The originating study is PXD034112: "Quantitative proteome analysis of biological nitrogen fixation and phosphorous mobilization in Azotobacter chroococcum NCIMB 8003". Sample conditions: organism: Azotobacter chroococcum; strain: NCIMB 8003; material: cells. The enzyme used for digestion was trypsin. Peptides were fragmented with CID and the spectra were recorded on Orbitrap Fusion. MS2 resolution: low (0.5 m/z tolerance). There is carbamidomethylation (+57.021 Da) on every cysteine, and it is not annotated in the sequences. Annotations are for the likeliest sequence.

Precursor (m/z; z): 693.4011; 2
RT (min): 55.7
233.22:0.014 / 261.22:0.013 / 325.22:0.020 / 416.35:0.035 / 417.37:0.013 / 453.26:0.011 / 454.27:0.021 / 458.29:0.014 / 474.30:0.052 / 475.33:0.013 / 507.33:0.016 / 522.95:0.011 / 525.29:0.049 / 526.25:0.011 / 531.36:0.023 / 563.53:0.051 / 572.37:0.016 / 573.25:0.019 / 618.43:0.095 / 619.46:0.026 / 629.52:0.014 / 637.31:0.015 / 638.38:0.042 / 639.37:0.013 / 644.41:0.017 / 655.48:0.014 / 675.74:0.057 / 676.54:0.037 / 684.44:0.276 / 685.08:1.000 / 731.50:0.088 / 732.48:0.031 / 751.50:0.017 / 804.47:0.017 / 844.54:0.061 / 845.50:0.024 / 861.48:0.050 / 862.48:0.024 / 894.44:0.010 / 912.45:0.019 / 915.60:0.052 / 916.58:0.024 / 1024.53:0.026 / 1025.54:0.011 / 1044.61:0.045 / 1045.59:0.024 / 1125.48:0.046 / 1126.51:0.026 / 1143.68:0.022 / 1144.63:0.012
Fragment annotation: 416.35: y3 | 417.37: y3 M+1 | 454.27: b4-NH3 | 525.29: b5-NH3 | 526.25: b5-NH3 M+1 | 531.36: y4 | 618.43: y5 | 619.46: y5 M+1 | 638.38: b6-NH3 | 639.37: b6-NH3 M+1 | 684.44: precursor-H2O++ | 731.50: y6 | 732.48: y6 M+1 | 844.54: y7 | 845.50: y7 M+1 | 915.60: y8 | 916.58: y8 M+1 | 1044.61: y9 | 1045.59: y9 M+1 | 1143.68: y10 | 1144.63: y10 M+1
Assignment: QNVEALLSDLKR
Conf.: 99%
Mods: none | Chemical formula: C59H104N18O20 | Theoretical neutral mass: 1384.7674 Da | Precursor error: +14.6 ppm | Explained intensity: 37% | Bond coverage: 8 of 11 | Measured neutral mass: 1384.788 Da